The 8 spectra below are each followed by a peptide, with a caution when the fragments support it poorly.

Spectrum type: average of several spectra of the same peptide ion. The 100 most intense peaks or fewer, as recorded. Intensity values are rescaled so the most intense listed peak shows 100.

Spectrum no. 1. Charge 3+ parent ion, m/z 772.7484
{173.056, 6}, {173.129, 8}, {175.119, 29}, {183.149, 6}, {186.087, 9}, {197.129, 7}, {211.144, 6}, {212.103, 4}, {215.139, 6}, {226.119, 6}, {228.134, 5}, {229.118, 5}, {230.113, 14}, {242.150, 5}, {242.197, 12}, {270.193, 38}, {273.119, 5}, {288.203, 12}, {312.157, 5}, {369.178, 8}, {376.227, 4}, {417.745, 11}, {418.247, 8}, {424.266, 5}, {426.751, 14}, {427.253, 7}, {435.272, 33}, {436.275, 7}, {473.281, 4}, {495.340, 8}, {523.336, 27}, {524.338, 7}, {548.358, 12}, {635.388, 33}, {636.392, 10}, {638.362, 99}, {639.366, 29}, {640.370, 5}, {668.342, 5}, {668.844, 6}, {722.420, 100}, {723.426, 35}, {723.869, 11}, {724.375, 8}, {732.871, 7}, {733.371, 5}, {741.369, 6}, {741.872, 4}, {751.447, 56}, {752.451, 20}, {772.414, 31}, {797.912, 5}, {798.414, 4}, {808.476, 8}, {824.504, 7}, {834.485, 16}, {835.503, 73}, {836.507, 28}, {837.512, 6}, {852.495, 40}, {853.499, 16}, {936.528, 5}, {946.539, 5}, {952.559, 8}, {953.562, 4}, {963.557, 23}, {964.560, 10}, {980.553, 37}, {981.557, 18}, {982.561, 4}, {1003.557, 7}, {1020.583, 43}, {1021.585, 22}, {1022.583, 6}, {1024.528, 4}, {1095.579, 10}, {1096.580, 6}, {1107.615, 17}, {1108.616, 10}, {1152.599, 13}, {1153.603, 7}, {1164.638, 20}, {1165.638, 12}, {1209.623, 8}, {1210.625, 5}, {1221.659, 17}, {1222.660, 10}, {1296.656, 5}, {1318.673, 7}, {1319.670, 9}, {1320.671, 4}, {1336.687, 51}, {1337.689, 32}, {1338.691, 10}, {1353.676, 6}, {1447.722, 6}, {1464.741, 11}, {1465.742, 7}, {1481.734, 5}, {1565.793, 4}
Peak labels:
173.056 N[Deamidated]G internal
175.119 y1
183.149 LP-CO internal
186.087 GQ internal
197.129 IT-H2O internal
211.144 LP internal
212.103 TQ-H2O internal
215.139 IT internal
229.118 DI internal
230.113 TQ internal
242.150 QL internal
242.197 a2
270.193 b2
273.119 SGQ internal
288.203 y2
369.178 PGVD internal
376.227 b7²⁺
417.745 b8-H2O²⁺
418.247 b8-H2O²⁺ iso1
424.266 b4
426.751 b8²⁺
427.253 b8²⁺ iso1
435.272 y3
436.275 y3 iso1
473.281 y8-H2O²⁺
495.340 a5
523.336 b5
524.338 b5 iso1
548.358 y4
635.388 y5
636.392 y5 iso1
638.362 b6
639.366 b6 iso1
640.370 b6 iso2
668.342 b14-H2O²⁺
668.844 y13²⁺
722.420 y6
723.426 y6 iso1
723.869 y14-H2O²⁺
724.375 y14-H2O²⁺ iso1
732.871 y14²⁺
733.371 y14²⁺ iso1
741.369 b15²⁺
741.872 b15²⁺ iso1
751.447 b7
752.451 b7 iso1
797.912 b16²⁺
798.414 b16²⁺ iso1
824.504 a8
834.485 b8-H2O
835.503 y7
836.507 y7 iso1
837.512 y7 iso2
852.495 b8
853.499 b8 iso1
946.539 y8-NH3
952.559 a9
953.562 a9 iso1
963.557 y8
964.560 y8 iso1
980.553 b9
981.557 b9 iso1
982.561 b9 iso2
1003.557 y9-NH3
1020.583 y9
1021.585 y9 iso1
1022.583 y9 iso2
1095.579 b10
1096.580 b10 iso1
1107.615 y10
1108.616 y10 iso1
1152.599 b11
1153.603 b11 iso1
1164.638 y11
1165.638 y11 iso1
1209.623 b12
1210.625 b12 iso1
1221.659 y12
1222.660 y12 iso1
1296.656 b13
1318.673 y13-H2O
1319.670 y13-NH3
1320.671 y13-NH3 iso1
1336.687 y13
1337.689 y13 iso1
1338.691 y13 iso2
1353.676 b14
1447.722 y14-NH3
1464.741 y14
1465.742 y14 iso1
1481.734 b15
1565.793 y15
Suggested sequence: RLPGVDITQN[Deamidated]GGSGQLSSIFIR (near certain, 99%)
Explained intensity: 95%
Cleavages seen: 19 of 21

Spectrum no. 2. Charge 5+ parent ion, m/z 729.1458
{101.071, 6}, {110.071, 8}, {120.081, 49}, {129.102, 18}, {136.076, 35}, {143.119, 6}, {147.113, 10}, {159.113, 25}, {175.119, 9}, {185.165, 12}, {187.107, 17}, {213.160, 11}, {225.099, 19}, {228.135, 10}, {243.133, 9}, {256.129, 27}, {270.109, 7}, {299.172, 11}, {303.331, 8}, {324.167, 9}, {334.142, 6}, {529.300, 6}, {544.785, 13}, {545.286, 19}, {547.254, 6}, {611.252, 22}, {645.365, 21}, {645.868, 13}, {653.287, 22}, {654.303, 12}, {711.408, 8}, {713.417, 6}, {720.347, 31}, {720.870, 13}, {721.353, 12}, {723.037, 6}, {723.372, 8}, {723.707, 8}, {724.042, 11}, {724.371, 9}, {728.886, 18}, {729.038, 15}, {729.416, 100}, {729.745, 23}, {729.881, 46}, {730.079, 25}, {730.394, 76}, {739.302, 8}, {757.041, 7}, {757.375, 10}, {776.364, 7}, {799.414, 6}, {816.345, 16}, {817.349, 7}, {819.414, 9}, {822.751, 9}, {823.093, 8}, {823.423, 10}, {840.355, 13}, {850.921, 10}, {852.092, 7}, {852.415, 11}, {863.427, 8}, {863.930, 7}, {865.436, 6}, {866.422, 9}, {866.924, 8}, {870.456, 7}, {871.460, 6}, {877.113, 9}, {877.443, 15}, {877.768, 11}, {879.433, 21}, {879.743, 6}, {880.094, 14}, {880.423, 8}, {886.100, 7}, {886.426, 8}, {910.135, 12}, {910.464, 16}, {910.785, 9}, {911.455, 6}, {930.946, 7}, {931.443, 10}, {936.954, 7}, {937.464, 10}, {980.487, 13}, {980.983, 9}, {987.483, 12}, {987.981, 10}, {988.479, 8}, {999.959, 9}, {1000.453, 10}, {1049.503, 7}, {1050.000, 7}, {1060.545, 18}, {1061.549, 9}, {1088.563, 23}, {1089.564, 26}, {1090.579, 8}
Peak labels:
101.071 imm(Q)
110.071 imm(H)
120.081 imm(F)
129.102 y1-H2O
136.076 imm(Y)
147.113 y1
225.099 b2
270.109 PGD internal
299.172 QIG internal
324.167 b3
547.254 y5-CH4SO
611.252 y5
653.287 b6
739.302 y6
757.041 b21³⁺
757.375 b21³⁺ iso1
776.364 y7-CH4SO
816.345 b7
817.349 b7 iso1
840.355 y7
852.092 b24³⁺
852.415 b24³⁺ iso1
Suggested sequence: SHVEEAYPGDILGLHNHGTIQIGDTFTQGEM[Oxidation]MK (toss-up, 45%); else SHVEEAYPGDILGLHNHGTIQIGDTFTQGEMM[Oxidation]K (toss-up, 45%)

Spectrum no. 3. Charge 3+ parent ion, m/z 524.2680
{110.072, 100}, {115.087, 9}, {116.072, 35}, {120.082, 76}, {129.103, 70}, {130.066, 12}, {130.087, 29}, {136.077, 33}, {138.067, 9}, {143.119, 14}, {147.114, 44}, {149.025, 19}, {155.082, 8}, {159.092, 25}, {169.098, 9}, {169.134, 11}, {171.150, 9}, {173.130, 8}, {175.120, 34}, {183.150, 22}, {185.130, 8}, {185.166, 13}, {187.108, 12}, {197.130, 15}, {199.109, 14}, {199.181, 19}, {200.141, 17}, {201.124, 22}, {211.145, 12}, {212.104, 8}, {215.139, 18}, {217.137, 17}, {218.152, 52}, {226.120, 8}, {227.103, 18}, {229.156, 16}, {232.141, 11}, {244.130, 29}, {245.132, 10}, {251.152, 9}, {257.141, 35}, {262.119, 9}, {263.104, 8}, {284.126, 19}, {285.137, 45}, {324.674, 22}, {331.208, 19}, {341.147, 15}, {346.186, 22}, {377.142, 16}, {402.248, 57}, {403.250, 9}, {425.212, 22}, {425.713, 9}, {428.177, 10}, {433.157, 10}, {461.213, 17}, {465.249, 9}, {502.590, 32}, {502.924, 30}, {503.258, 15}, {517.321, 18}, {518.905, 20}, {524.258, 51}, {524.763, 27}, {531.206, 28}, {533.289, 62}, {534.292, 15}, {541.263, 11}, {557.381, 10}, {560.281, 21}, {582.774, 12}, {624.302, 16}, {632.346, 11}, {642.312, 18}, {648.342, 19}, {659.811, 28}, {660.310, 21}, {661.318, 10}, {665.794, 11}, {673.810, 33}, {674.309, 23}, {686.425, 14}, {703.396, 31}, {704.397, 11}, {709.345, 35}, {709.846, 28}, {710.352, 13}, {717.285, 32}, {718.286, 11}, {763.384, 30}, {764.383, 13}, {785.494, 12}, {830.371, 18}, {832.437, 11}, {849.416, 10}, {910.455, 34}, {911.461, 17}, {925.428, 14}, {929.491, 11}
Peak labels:
175.120 y1
232.141 y2
331.208 y3
402.248 y4
403.250 y4 iso1
428.177 b5
465.249 y9²⁺
533.289 y5
534.292 y5 iso1
541.263 b6
624.302 b7-H2O
642.312 b7
703.396 y7
704.397 y7 iso1
832.437 y8
925.428 b10
929.491 y9
Suggested sequence: SPGGEITPEGLMAVGR (near certain, 99%)
Explained intensity: 16%
Cleavages seen: 11 of 15

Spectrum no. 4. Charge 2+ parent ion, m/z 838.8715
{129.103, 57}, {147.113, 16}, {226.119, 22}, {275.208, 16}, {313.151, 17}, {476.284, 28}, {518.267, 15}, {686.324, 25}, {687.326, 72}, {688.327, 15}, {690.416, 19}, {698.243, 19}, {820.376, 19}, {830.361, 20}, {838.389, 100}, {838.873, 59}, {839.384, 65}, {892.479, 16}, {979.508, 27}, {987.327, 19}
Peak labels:
129.103 y1-H2O
147.113 y1
275.208 y2
476.284 y4
690.416 y6
698.243 b6
830.361 precursor-NH3²⁺
838.873 precursor²⁺
839.384 precursor²⁺ iso1
892.479 y8
979.508 y9
987.327 b9
Suggested sequence: [Acetyl]-SDDNSHSSDTISNKK (very likely, 90%)
Explained intensity: 56%
Cleavages seen: 6 of 14

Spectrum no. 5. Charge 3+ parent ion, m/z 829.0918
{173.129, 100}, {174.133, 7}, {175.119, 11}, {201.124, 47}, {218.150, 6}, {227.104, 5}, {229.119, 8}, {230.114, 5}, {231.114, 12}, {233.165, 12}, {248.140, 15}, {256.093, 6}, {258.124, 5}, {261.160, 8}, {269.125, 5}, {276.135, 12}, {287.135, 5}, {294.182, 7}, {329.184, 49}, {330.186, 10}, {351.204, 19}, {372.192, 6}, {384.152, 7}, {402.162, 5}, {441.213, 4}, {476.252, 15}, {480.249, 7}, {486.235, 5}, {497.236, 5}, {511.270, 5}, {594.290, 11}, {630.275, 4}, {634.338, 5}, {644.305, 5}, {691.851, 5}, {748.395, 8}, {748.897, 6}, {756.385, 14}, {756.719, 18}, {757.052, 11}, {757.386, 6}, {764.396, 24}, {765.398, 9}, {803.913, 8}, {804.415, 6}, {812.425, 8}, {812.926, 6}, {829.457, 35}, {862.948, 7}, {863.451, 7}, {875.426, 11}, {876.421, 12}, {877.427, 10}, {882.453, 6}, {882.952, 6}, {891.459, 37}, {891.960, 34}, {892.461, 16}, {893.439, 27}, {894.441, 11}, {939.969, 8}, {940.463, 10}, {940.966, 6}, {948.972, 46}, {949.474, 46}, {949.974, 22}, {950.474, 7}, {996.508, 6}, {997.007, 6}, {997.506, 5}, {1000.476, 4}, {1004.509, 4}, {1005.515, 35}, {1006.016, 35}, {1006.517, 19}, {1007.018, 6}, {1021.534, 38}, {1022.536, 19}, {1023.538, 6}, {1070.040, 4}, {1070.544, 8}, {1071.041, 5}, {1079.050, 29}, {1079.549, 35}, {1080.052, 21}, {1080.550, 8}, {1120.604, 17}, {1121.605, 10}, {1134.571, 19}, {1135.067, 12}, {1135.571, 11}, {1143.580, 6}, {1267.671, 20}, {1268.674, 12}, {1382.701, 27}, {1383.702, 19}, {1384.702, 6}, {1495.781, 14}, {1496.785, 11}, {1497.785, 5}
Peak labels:
173.129 a2
174.133 a2 iso1
201.124 b2
229.119 LD internal
230.114 TQ internal
233.165 FL-CO internal
248.140 QF-CO internal
261.160 FL internal
269.125 GTQ-H2O internal
276.135 QF internal
287.135 GTQ internal
294.182 y2
329.184 b3
330.186 b3 iso1
351.204 y3
402.162 DGTQ internal
476.252 b4
480.249 y4
511.270 y9²⁺
594.290 y5
634.338 y11²⁺
691.851 y12²⁺
748.395 y13²⁺
748.897 y13²⁺ iso1
764.396 y7
765.398 y7 iso1
803.913 y14-NH3²⁺
804.415 y14-NH3²⁺ iso1
812.425 y14²⁺
812.926 y14²⁺ iso1
862.948 y15²⁺
863.451 y15²⁺ iso1
875.426 y8-H2O
876.421 y8-H2O iso1
877.427 y8-H2O iso2
882.453 y16-H2O²⁺
882.952 y16-H2O²⁺ iso1
891.459 y16²⁺
891.960 y16²⁺ iso1
892.461 y16²⁺ iso2
893.439 y8
894.441 y8 iso1
939.969 y17-H2O²⁺
940.463 y17-NH3²⁺
940.966 y17-NH3²⁺ iso1
948.972 y17²⁺
949.474 y17²⁺ iso1
949.974 y17²⁺ iso2
950.474 y17²⁺ iso3
996.508 y18-H2O²⁺
997.007 y18-H2O²⁺ iso1
997.506 y18-H2O²⁺ iso2
1004.509 y9-NH3
1005.515 y18²⁺
1006.016 y18²⁺ iso1
1006.517 y18²⁺ iso2
1007.018 y18²⁺ iso3
1021.534 y9
1022.536 y9 iso1
1023.538 y9 iso2
1070.040 y19-H2O²⁺
1070.544 y19-NH3²⁺
1071.041 y19-NH3²⁺ iso1
1079.050 y19²⁺
1079.549 y19²⁺ iso1
1080.052 y19²⁺ iso2
1080.550 y19²⁺ iso3
1120.604 y10
1121.605 y10 iso1
1134.571 y20-NH3²⁺
1135.067 y20-NH3²⁺ iso1
1135.571 y20-NH3²⁺ iso2
1267.671 y11
1268.674 y11 iso1
1382.701 y12
1383.702 y12 iso1
1384.702 y12 iso2
1495.781 y13
1496.785 y13 iso1
1497.785 y13 iso2
Suggested sequence: SLQFLDGTQLDFVKEGLNEGFK (near certain, 99%)
Explained intensity: 88%
Cleavages seen: 18 of 21

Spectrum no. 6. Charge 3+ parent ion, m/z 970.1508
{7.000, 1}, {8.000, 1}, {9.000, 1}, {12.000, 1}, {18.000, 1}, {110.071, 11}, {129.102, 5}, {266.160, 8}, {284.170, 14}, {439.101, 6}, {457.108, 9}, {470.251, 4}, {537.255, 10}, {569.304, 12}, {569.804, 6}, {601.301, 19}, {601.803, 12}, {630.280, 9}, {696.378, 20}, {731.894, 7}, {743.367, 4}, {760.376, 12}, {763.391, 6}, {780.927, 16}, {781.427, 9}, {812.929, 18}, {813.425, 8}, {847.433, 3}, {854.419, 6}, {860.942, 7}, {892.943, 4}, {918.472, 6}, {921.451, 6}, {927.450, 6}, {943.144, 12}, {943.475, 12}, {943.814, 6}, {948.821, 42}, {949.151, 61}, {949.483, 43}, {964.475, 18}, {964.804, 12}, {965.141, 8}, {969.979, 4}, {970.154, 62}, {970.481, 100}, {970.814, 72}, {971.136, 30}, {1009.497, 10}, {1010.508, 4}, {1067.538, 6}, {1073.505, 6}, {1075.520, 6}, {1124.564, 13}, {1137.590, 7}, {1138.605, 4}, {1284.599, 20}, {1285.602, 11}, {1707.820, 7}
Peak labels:
110.071 imm(H)
129.102 y1-H2O
266.160 y2-H2O
284.170 y2
470.251 y3
537.255 b10²⁺
601.301 b11²⁺
601.803 b11²⁺ iso1
630.280 y4
696.378 b7-CH4SO
743.367 y5
760.376 b7
763.391 b14²⁺
812.929 b15²⁺
813.425 b15²⁺ iso1
854.419 y14²⁺
892.943 b16²⁺
918.472 y15²⁺
921.451 b17²⁺
948.821 precursor-CH4SO³⁺
949.151 precursor-CH4SO³⁺ iso1
949.483 precursor-CH4SO³⁺ iso2
964.475 precursor-NH3³⁺
964.804 precursor-NH3³⁺ iso1
965.141 precursor-NH3³⁺ iso2
970.154 precursor³⁺
970.481 precursor³⁺ iso1
970.814 precursor³⁺ iso2
971.136 precursor³⁺ iso3
1009.497 b10-CH4SO
1010.508 b10-CH4SO iso1
1067.538 y8
1073.505 b10
1124.564 y9
1137.590 b11-CH4SO
1138.605 b11-CH4SO iso1
1284.599 y10
1285.602 y10 iso1
1707.820 y14
Suggested sequence: RM[Oxidation]EAAGKPTDKPNLVC[Carbamidomethyl]GPVQIC[Carbamidomethyl]WHK (very likely, 90%)
Explained intensity: 85%
Cleavages seen: 11 of 24

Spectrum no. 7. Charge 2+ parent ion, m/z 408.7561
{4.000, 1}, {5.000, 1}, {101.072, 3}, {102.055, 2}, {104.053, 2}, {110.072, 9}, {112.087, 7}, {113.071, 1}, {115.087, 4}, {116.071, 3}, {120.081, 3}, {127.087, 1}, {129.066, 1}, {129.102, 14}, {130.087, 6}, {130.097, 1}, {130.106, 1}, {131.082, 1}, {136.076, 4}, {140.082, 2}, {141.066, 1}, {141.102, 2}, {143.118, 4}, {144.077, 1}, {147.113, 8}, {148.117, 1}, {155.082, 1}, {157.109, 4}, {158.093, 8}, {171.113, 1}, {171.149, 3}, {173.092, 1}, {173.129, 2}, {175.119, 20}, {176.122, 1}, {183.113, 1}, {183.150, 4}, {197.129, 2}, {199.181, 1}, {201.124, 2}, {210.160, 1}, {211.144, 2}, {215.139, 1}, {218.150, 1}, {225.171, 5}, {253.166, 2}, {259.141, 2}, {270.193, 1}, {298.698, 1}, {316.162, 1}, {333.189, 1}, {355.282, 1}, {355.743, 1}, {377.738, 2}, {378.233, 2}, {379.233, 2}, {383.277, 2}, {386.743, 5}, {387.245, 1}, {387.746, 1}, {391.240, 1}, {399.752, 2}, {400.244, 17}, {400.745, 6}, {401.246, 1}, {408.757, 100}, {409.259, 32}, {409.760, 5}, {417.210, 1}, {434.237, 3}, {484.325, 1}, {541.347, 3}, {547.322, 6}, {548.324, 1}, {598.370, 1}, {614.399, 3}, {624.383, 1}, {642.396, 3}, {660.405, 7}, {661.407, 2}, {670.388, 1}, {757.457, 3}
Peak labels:
112.087 imm(R-NH3)
157.109 y1-H2O
158.093 y1-NH3
175.119 y1
176.122 y1 iso1
253.166 b2-NH3
259.141 y2-NH3
270.193 b2
316.162 y3-NH3
333.189 y3
355.282 a3
383.277 b3
399.752 precursor-H2O²⁺
400.244 precursor-NH3²⁺
400.745 precursor-NH3²⁺ iso1
401.246 precursor-NH3²⁺ iso2
408.757 precursor²⁺
409.259 precursor²⁺ iso1
409.760 precursor²⁺ iso2
417.210 y4-NH3
434.237 y4
484.325 b4
541.347 b5
547.322 y5
548.324 y5 iso1
614.399 a6
624.383 b6-H2O
642.396 b6
660.405 y6
661.407 y6 iso1
Suggested sequence: RLLTGTR (near certain, 99%)
Explained intensity: 66%
Cleavages seen: 6 of 6

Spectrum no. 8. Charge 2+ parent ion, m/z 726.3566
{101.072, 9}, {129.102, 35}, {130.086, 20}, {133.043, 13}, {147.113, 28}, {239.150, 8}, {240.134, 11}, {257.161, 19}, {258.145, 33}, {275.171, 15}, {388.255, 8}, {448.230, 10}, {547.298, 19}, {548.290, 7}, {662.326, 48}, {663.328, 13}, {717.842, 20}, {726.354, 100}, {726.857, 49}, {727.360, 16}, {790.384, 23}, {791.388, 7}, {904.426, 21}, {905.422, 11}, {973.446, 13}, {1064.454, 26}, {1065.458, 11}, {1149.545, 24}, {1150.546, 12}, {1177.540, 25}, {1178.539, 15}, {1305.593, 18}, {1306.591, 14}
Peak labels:
101.072 imm(Q)
129.102 y1-H2O
130.086 y1-NH3
133.043 imm(C(cam))
147.113 y1
257.161 y2-H2O
258.145 y2-NH3
275.171 y2
388.255 y3
448.230 b3
547.298 b4
548.290 y4
662.326 b5
663.328 b5 iso1
717.842 precursor-NH3²⁺
726.354 precursor²⁺
726.857 precursor²⁺ iso1
727.360 precursor²⁺ iso2
790.384 b6
791.388 b6 iso1
904.426 b7
905.422 b7 iso1
1064.454 b8
1065.458 b8 iso1
1149.545 a9
1150.546 a9 iso1
1177.540 b9
1178.539 b9 iso1
1305.593 b10
1306.591 b10 iso1
Suggested sequence: RYQVDQNC[Carbamidomethyl]LQK (near certain, 99%)
Explained intensity: 95%
Cleavages seen: 8 of 10

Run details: Biological source: Escherichia coli. Fragmentation: HCD.